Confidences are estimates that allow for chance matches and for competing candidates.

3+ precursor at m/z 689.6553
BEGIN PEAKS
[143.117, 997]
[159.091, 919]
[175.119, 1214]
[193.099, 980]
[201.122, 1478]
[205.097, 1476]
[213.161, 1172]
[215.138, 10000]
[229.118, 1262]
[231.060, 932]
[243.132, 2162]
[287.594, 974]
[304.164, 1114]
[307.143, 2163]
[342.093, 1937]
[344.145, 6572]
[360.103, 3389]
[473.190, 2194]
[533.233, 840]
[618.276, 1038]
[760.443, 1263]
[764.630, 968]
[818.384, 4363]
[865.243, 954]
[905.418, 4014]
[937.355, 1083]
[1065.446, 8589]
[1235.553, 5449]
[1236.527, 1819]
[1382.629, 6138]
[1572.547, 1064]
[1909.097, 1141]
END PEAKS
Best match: IEDDLVFGIC[+57.0215]SPREEC[+57.0215]K (0.99)
Modifications: carbamidomethylation on C10 and carbamidomethylation on C16 | Formula: C87H139N23O31S2 | Calculated mass: 2065.9449 Da | Intensity explained: 83% | Source protein: Collagen alpha-6(VI) chain (COL6A6, A6NMZ7) | Residues: 787-803 | Order not shown by the fragments: I1-E2, L5-V6, G8-I9, P12-E15, C16-K17
Fragment ions:
201.122	internal DL-CO
205.097	internal FG
213.161	internal LV
215.138	a2
229.118	internal DL
231.060	internal DD
243.132	b2
304.164	internal VFG
307.143	y2
342.093	internal EDD-H2O
344.145	internal DDL
360.103	internal EDD
473.190	b4
533.233	y8++
618.276	y10++
818.384	y6
905.418	y7
1065.446	y8
1235.553	y10
1382.629	y11

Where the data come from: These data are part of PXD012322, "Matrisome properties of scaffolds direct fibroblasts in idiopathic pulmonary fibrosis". The sample comes from Homo sapiens. The study compares decellularized lung scaffolds from healthy donors and idiopathic pulmonary fibrosis (IPF) patients for biomechanics and matrisome composition. Healthy primary lung fibroblasts were repopulated onto both scaffold types in heavy SILAC medium and followed for up to 9 days, so newly made (heavy) proteins could be told apart from preexisting scaffold (light) proteins. Recorded for this sample: clinical group: healthy. Proteolysis was carried out with trypsin. Measured on Q Exactive (HCD).